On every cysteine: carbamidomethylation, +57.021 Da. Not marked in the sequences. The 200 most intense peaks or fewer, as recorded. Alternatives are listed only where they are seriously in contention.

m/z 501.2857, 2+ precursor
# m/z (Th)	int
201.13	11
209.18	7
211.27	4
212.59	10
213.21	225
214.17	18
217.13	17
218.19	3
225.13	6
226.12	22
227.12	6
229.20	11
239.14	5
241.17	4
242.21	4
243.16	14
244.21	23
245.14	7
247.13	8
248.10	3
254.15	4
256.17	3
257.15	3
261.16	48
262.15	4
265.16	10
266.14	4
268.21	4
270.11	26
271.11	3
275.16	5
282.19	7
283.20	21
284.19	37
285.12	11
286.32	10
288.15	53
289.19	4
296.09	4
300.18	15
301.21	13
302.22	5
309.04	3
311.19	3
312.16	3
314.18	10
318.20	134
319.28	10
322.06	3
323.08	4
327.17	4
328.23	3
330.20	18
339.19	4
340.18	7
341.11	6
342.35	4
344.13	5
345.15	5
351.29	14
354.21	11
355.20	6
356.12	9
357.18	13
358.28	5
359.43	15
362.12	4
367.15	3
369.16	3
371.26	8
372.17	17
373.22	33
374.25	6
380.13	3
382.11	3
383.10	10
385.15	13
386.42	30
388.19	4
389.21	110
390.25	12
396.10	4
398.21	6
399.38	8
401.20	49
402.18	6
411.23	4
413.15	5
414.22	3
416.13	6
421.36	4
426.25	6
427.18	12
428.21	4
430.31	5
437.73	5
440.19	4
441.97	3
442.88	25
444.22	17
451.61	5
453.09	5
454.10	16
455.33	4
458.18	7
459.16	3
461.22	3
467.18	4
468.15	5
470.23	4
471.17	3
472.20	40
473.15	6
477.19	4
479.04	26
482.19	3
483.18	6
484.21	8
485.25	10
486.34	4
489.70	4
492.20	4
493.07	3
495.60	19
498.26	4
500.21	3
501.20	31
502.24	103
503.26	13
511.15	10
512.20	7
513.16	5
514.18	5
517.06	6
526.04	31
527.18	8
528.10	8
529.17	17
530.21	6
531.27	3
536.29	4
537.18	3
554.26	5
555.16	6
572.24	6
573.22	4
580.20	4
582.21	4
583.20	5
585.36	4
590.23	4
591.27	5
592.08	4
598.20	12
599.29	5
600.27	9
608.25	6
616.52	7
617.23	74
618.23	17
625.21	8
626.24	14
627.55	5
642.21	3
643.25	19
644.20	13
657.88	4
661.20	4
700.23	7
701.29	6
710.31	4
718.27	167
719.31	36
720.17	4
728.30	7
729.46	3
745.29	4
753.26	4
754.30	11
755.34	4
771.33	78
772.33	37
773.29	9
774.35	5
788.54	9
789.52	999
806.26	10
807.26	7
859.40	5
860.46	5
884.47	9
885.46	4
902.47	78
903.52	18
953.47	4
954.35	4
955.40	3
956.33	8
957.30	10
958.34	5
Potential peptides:
  VIATDLAGNK [very strong, 99%]
Monoisotopic mass: 1000.5553 Da
Precursor error: +1.5 ppm
Intensity explained: 57%
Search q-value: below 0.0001
From protein: Bacillopeptidase F (bpr, P16397)
Location: 1305-1314
Peak annotations: 213.21 -> b2 | 244.21 -> y2-NH3 | 261.16 -> y2 | 284.19 -> b3 | 318.20 -> y3 | 389.21 -> y4 | 390.25 -> y4+i | 442.88 -> y9-H2O(2+) | 472.20 -> a5 | 617.23 -> y6 | 618.23 -> y6+i | 718.27 -> y7 | 719.31 -> y7+i | 771.33 -> y8-H2O | 789.52 -> y8 | 902.47 -> y9 | 903.52 -> y9+i

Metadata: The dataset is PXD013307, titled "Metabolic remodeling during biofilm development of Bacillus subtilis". Organism: Bacillus subtilis subsp. subtilis NCIB 3610 = ATCC 6051 = DSM 10. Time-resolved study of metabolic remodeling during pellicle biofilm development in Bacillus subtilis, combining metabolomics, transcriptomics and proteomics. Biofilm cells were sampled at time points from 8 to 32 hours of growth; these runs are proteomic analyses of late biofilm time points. Sample conditions: strain: NCIB 3610; material: pellicle biofilm cells; time: 32 h. enzyme=trypsin. Peptides were fragmented with HCD. MS2 resolution: low (0.5 m/z tolerance).